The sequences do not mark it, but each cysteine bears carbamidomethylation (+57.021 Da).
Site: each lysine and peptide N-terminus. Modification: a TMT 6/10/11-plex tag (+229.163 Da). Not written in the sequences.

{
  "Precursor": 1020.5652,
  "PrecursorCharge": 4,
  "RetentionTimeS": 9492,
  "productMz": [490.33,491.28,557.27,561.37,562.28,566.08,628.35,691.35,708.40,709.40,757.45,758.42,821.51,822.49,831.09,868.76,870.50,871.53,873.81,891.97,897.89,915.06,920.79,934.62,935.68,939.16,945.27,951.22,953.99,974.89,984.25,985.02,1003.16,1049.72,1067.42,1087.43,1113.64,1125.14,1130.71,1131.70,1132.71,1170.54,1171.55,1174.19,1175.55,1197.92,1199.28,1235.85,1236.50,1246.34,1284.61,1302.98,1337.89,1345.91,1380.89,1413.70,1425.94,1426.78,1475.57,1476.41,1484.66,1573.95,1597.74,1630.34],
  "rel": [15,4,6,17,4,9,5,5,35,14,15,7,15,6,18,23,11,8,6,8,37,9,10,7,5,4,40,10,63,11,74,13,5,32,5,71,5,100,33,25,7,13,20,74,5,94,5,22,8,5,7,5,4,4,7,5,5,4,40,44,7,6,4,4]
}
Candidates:
1) RFEETGQELAELLEEEKLSCVPVLIFANK (90%)
Modified residues: only the fixed ones
Calculated monoisotopic mass: 4078.2269 Da
Matched intensity: 32%
Bonds covered: 10 of 28
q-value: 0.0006
Protein match: ADP-ribosylation factor-like protein 3 (ARL3, P36405)
Residues: 99-127
Organism: Homo sapiens
Neutral mass: 4078.232 Da
Explained peaks: 490.33 -> y_2, 561.37 -> y_3, 708.40 -> y_4, 821.51 -> y_5, 934.62 -> y_6, 1130.71 -> y_8, 566.08 -> y_8^2, 1380.89 -> y_20^2, 831.09 -> b_17^3, 868.76 -> b_18^3, 1425.94 -> b_20^2, 951.22 -> b_20^3, 1475.57 -> b_21^2, 984.25 -> b_21^3, 1630.34 -> b_24^2, 691.35 -> y_4-17, 1113.64 -> y_8-17, 491.28 -> y_2 13C, 562.28 -> y_3 13C, 709.40 -> y_4 13C, 822.49 -> y_5 13C, 935.68 -> y_6 13C, 1131.70 -> y_8 13C

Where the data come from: The material is from Homo sapiens. Experimental condition: fraction: 18. Digestion: trypsin. Acquisition: CID on Orbitrap Fusion Lumos. Expect fragment mass errors of up to 0.5 m/z.